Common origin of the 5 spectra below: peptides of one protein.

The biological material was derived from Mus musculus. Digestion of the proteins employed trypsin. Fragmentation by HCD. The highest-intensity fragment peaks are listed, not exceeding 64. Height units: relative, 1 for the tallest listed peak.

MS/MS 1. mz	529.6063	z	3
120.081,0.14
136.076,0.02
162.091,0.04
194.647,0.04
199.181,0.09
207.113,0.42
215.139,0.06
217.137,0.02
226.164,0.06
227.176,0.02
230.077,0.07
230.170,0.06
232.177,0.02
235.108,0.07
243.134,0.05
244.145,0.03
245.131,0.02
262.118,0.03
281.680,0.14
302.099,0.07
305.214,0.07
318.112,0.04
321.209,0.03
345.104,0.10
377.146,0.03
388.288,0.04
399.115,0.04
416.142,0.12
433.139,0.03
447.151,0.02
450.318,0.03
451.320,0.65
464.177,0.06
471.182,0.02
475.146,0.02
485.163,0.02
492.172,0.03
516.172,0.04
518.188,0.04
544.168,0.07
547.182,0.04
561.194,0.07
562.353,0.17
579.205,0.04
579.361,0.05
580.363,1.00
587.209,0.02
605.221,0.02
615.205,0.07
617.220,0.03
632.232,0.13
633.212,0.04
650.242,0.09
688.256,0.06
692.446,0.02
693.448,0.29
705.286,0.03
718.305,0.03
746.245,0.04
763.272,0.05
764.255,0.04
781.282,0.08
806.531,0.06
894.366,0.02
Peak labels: y1+ 451.320; y1++ 226.164; y2+ 580.363; y3+ 693.448; y4+ 806.531; b2+ 235.108; b4+ 464.177; b5+ 579.205; b6+ 650.242; b7+ 781.282; b8+ 894.366; y2-H2O+ 562.353; y2-H2O++ 281.680; b4-NH3+ 447.151; b5-H2O+ 561.194; b6-H2O+ 632.232; b6-NH3+ 633.212; b7-H2O+ 763.272; b7-NH3+ 764.255; a2+ 207.113; int. LI-CO 199.181; int. IE-CO 215.139; int. ML-CO 217.137; int. LI 227.176; int. ND 230.077; int. IE 243.134; int. ML 245.131; int. FN 262.118; int. DDA 302.099; int. DAM 318.112; int. NDD 345.104; int. FND 377.146; int. NDDA 416.142; int. DDAM 433.139; int. FNDD 492.172; imm F 120.081; cleaved tag 305.214
Putative peptide: SFNDDAMLIEK(+304.21)
Chance of being right: 0.99

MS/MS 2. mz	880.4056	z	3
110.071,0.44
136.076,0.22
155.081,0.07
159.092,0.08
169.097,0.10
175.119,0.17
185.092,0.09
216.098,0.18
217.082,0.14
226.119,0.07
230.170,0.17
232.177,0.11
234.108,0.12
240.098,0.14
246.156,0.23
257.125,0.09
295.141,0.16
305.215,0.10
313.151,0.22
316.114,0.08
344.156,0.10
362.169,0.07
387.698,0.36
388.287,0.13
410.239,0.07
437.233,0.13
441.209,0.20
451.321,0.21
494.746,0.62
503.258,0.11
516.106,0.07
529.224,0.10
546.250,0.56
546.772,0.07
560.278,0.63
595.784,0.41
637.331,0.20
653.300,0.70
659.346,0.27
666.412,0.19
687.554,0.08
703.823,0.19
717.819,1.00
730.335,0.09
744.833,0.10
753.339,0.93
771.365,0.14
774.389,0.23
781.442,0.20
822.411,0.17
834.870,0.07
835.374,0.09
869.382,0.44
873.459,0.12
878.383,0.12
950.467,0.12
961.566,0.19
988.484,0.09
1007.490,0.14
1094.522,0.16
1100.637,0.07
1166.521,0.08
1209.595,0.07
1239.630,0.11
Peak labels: y2+ 234.108; y3+ 362.169; y5+ 546.250; y8+ 771.365; b3+ 637.331; b4+ 774.389; b4++ 387.698; b5+ 873.459; b5++ 437.233; b6+ 988.484; b6++ 494.746; b8++ 595.784; b9++ 653.300; b10++ 717.819; b11++ 753.339; b12++ 834.870; b13++ 878.383; y2-H2O+ 216.098; y2-NH3+ 217.082; y3-H2O+ 344.156; y5-NH3+ 529.224; b13-H2O++ 869.382; int. GP 155.081; int. PA 169.097; int. PS 185.092; int. GPA 226.119; int. QQ 257.125; int. PSQ-H2O 295.141; int. PSQ 313.151; int. ADE 316.114; int. PSQQ 441.209; imm H 110.071; imm Y 136.076; cleaved tag 305.215; b12++ isotope 835.374
Putative peptide: (+304.21)-NSMHVDMADEAYSIGPAPSQQS
Chance of being right: 0.99

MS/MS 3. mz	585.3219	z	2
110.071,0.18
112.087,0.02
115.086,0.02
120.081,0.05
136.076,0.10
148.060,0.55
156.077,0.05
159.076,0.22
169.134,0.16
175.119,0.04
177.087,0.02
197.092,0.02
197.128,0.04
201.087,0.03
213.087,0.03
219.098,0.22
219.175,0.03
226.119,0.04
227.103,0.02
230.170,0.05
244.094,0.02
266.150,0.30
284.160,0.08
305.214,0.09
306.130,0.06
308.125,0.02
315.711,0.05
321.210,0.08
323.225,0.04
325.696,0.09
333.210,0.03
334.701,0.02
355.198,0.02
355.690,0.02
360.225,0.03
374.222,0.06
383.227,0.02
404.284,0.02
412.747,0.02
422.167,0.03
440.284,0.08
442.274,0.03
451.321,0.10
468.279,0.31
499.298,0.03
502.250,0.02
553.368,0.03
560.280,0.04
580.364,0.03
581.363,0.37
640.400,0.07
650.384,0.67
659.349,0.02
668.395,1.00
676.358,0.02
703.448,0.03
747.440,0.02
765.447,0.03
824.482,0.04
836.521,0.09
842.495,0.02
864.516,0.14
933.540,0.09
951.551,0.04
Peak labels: y1+ 148.060; y2+ 219.098; y3+ 306.130; y5+ 502.250; b1+ 468.279; b2+ 581.363; b3+ 668.395; b4+ 765.447; b5+ 864.516; b6+ 951.551; y2-H2O+ 201.087; b3-H2O+ 650.384; b4-H2O+ 747.440; b6-H2O+ 933.540; a1+ 440.284; a2+ 553.368; a3+ 640.400; a5+ 836.521; int. SA 159.076; int. PV-CO 169.134; int. PV 197.128; int. SPV-H2O 266.150; int. SPV 284.160; int. PVSA 355.198; imm Y 136.076; cleaved tag 305.214
Putative peptide: (+304.21)-YLSPVSAE
Chance of being right: 0.99

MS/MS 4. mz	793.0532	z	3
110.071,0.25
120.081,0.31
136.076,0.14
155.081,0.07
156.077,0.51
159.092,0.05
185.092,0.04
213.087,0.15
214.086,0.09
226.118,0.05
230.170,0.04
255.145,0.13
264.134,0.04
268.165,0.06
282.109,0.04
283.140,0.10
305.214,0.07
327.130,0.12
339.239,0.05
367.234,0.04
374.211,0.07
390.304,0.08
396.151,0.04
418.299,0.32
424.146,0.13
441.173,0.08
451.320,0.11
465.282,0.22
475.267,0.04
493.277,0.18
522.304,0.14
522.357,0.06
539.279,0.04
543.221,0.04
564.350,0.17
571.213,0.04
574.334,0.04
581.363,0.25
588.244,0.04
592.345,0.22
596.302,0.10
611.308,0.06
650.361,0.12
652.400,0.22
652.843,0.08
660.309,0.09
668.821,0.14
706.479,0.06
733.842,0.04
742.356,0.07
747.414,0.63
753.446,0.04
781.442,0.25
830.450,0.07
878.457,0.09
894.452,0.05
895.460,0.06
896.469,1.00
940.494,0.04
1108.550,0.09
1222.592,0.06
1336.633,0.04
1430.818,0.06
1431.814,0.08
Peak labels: y1+ 156.077; y2+ 255.145; y4+ 465.282; y5+ 522.304; y7+ 650.361; y8+ 747.414; y8++ 374.211; y9+ 894.452; b1+ 418.299; b2+ 581.363; b3+ 652.400; b4+ 781.442; b5+ 896.469; b7+ 1108.550; b8+ 1222.592; b9+ 1336.633; y9-CH4SO+ 830.450; b5-H2O+ 878.457; a1+ 390.304; a4+ 753.446; int. PG 155.081; int. DP-CO 185.092; int. DP 213.087; int. PGA 226.118; int. GPL 268.165; int. PGAG 283.140; int. PDN 327.130; int. GPLV 367.234; int. PDNN 441.173; int. PGAGPL 493.277; int. PDNNF 588.244; imm H 110.071; imm F 120.081; imm Y 136.076; cleaved tag 305.214; y9+ isotope 895.460
Putative peptide: (+304.21)-IYAEDPDNNFM(+15.99)PGAGPLVH
Chance of being right: 0.99

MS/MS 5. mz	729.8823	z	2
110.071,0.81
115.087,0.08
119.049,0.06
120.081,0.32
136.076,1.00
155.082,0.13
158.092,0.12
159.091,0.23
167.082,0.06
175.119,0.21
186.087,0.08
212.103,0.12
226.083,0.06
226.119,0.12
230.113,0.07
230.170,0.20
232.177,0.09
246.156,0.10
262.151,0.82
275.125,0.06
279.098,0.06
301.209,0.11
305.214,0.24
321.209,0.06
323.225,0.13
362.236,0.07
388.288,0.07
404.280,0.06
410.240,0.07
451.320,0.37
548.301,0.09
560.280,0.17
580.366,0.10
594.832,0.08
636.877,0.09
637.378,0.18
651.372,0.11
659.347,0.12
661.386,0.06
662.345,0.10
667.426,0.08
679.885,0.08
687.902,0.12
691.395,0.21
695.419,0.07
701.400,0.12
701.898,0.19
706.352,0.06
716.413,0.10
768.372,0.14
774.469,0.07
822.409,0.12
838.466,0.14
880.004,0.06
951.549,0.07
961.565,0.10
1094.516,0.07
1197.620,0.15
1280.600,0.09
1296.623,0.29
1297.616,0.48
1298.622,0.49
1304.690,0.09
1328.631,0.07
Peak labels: y1+ 175.119; y2+ 262.151; y6+ 768.372; b1+ 362.236; b4+ 691.395; b5+ 838.466; b6+ 951.549; b8+ 1197.620; y1-NH3+ 158.092; imm F 120.081; cleaved tag 305.214
Putative peptide: (+304.21)-GTVEFIMDSR
Chance of being right: 0.99

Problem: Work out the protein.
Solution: Methylcrotonoyl-CoA carboxylase subunit alpha, mitochondrial (Mccc1, Q99MR8).

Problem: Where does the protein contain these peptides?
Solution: NSMHVDMADEAYSIGPAPSQQS (81-102), SFNDDAMLIEK (234-244), GTVEFIMDSR (315-324), IYAEDPDNNFMPGAGPLVH (382-400), YLSPVSAE (632-639).

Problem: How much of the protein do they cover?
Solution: Residues covered: 70; residues in the protein: 717; coverage: 10%.